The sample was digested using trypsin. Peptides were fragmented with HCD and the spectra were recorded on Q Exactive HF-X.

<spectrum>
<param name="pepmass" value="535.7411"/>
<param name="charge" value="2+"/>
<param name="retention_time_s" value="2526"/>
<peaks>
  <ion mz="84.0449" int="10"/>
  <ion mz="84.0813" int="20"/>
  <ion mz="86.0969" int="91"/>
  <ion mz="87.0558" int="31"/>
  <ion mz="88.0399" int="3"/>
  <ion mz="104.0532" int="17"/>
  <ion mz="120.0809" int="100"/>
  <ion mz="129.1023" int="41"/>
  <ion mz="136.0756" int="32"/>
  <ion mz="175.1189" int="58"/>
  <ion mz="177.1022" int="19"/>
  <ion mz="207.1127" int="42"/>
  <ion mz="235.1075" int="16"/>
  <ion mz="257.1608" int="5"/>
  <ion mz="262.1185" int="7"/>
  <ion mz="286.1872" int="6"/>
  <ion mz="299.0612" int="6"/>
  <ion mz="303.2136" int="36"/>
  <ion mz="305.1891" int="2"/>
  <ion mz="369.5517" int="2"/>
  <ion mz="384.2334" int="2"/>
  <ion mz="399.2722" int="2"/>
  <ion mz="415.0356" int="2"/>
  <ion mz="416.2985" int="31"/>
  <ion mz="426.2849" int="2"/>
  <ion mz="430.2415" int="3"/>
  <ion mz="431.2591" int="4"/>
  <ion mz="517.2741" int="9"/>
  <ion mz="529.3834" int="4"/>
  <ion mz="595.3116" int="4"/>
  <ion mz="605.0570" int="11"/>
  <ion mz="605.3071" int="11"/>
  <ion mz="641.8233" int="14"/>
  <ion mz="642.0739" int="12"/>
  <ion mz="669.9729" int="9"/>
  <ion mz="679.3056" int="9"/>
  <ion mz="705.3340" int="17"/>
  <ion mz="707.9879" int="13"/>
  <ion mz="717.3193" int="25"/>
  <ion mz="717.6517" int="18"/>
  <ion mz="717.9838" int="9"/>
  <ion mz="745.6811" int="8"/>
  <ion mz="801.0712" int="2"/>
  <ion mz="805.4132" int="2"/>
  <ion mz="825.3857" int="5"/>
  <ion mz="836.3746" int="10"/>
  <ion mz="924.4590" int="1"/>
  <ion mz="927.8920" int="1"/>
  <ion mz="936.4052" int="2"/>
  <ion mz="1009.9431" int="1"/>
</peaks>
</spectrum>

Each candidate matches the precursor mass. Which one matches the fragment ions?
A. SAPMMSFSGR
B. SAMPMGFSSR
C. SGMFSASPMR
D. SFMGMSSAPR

Select D (SFMGMSSAPR). b and y ions with a match: 1 for A, 1 for B, 1 for C and 6 for D.

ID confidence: near certain
What each peak is: 120.08 (imm. F), 175.12 (y1), 207.11 (a2), 104.05 (imm. M), 705.33 (y7), 235.11 (b2), 836.37 (y8), 517.27 (y5), 430.24 (y4)
Apparently also in the isolation window: LRNYYDVHKELFQGVQK, charge 4, m/z 535.03; its peaks: 384.23 (b3), 431.26 (y4), 825.39 (b6), 924.46 (b7)